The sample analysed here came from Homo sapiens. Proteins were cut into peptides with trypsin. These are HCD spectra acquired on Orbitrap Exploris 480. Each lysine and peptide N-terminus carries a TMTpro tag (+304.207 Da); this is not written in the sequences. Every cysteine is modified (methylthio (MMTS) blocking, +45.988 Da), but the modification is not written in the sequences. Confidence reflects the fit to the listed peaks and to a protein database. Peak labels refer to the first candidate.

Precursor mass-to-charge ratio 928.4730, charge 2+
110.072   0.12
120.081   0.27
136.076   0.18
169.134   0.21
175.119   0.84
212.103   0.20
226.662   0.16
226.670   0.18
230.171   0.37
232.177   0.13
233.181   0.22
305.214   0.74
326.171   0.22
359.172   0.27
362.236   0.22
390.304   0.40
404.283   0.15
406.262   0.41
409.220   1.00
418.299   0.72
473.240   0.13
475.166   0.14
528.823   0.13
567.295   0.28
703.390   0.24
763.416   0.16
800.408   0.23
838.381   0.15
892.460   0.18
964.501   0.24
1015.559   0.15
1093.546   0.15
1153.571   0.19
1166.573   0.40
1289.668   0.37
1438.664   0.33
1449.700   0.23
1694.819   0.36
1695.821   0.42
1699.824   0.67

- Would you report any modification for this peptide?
  Negative.

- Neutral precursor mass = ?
  1854.931 Da [(m/z − 1.00728) × 2].

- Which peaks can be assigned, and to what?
  175.119 y1 +R, 703.390 y6, 409.220 y7^2 +N, 964.501 y8 +F, 1093.546 y9 +E, 1289.668 y11 +PV, 1438.664 y12 +C, 418.299 b1 +I, 567.295 b2 +C, 763.416 b4 +PV, 892.460 b5 +E, 1153.571 b7 +FN, 800.408 y7-17, 390.304 a1, 212.103 NP internal, 326.171 PVE internal, 359.172 FNP internal, 473.240 PVEF internal, 475.166 CPVE internal, 120.081 imm. F, 305.214 whole tag

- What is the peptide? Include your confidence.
  - ICPVEFNPNFVAR, probability 99%

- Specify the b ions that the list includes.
  b1, b2, b4, b5 and b7.

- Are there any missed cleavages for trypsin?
  None.

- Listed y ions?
  y1, y6, y7, y8, y9, y11 and y12.

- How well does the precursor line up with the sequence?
  Taking 928.4795 as the calculated m/z, the error equals -7.0 ppm.